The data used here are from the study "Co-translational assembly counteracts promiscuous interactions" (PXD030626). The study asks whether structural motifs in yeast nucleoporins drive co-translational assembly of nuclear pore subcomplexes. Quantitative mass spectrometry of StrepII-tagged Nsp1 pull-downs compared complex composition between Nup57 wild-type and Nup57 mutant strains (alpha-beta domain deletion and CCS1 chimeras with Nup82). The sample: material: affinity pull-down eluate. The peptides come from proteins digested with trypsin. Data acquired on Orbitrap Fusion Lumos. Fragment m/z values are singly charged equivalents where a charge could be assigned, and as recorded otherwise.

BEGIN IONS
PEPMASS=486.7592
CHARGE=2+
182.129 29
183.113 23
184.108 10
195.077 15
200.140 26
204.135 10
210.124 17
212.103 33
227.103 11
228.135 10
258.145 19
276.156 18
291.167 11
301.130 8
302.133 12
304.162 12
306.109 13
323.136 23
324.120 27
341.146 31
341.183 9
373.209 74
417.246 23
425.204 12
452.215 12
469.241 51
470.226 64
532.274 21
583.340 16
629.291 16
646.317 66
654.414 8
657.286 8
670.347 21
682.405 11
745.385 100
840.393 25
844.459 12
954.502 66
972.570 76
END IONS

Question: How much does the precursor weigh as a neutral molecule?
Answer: The neutral mass is 971.504 Da, from (m/z − 1.00728) × 2.

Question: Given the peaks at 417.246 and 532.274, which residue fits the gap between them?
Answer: Gap 115.028: aspartate (D), residue mass 115.027.

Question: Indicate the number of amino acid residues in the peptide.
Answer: The peptide has 8 residues.

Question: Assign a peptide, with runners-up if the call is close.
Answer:
* QVVNDIER (prob. 0.99)

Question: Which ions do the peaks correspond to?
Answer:
a2	200.140
b2-H2O	210.124
b2	228.135
y2	304.162
y3	417.246
y4	532.274
y5-NH3	629.291
y5	646.317
y6	745.385
y7	844.459

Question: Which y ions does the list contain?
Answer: y2, y3, y4, y5, y6 and y7.